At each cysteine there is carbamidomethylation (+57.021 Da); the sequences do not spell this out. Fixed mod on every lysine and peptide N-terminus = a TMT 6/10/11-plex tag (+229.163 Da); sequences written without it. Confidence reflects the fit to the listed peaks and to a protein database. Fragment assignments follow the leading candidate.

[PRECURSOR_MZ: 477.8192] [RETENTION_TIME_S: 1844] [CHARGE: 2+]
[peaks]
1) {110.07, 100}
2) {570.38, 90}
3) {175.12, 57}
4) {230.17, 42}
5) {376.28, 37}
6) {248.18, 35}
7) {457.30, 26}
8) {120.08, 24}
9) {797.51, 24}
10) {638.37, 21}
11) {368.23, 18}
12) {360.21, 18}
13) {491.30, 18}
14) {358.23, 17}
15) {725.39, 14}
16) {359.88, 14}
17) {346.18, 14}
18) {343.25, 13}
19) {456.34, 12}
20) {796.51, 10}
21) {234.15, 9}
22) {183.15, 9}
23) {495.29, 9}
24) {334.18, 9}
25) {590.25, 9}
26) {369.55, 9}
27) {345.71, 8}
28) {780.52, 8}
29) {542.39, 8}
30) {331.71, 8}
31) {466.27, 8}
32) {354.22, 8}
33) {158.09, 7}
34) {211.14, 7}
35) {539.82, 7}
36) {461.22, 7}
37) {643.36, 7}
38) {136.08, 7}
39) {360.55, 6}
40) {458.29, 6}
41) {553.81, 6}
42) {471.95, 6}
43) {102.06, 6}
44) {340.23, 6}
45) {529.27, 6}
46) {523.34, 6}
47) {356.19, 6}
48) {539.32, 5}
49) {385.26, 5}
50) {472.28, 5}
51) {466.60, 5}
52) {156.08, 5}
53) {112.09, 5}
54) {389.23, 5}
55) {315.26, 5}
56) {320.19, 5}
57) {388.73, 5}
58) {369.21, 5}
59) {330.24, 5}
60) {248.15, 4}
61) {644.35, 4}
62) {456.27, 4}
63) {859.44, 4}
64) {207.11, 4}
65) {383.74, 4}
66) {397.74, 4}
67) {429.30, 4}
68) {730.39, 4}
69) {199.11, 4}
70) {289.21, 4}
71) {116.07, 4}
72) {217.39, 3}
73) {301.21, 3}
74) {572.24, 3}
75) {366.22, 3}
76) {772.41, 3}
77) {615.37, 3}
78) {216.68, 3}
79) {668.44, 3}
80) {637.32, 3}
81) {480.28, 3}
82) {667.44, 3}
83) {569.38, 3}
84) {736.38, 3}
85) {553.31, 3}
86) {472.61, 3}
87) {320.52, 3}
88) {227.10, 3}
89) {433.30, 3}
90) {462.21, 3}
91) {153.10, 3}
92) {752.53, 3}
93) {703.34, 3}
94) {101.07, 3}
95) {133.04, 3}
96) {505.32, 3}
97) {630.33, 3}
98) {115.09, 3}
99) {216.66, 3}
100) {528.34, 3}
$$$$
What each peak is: 175.12 (y1 +R), 385.26 (y3 +PI), 668.44 (y6 +AVI), 358.23 (b2 +GA), 457.30 (b3 +V), 570.38 (b4 +I), 667.44 (b5 +P), 780.52 (b6 +I), 158.09 (y1-NH3), 368.23 (y3-NH3), 330.24 (a2), 429.30 (a3), 542.39 (a4), 752.53 (a6), 112.09 (imm R-NH3), 230.17 (cleaved tag)
Putative peptide: GAVIPIR
Probability correct: 95%
Calculated monoisotopic mass: 953.6225 Da
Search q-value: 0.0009

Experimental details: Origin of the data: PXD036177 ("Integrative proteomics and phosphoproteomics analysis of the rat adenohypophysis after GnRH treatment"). The sample comes from Rattus norvegicus. Sample details: material: adenohypophysis; multiplexed conditions: negative control and GnRH (gonadorelin) treated. For digestion, trypsin was used. Instrument used: Q Exactive HF. Fragmentation used: HCD.